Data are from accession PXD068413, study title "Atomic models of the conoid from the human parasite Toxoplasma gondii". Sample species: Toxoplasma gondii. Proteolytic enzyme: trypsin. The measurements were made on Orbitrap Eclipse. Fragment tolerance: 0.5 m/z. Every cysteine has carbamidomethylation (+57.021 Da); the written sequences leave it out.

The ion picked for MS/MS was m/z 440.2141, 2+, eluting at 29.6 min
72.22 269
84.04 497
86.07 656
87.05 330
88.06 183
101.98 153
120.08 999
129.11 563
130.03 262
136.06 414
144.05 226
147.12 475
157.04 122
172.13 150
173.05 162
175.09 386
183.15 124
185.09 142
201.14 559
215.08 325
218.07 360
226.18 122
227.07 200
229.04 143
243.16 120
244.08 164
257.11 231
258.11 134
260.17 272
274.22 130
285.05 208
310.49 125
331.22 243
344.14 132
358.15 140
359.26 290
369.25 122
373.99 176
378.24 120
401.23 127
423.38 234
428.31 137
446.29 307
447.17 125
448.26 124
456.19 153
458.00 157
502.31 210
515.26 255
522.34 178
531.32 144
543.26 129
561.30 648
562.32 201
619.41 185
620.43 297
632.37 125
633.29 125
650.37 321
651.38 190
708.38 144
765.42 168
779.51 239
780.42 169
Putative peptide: NGFDDLAK [0.99]
Modifications: none
Calculated monoisotopic mass: 878.4134 Da
Mass error: +0.3 ppm
Share of listed intensity explained: 39%
Backbone bonds with an ion: 7 of 7
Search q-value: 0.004
Observed mass: 878.414 Da
Stretches of unproven order: none
Fragment matches:
y1: 147.12
y2: 218.07
y3: 331.22
y4: 446.29
y5: 561.30
y6: 708.38
y7: 765.42
b2: 172.13
y1-H2O: 129.11
y2-NH3: 201.14
y4-H2O: 428.31
y5-H2O: 543.26
a2: 144.05
imm L/I: 86.07
imm F: 120.08
y4 isotope: 447.17
y5 isotope: 562.32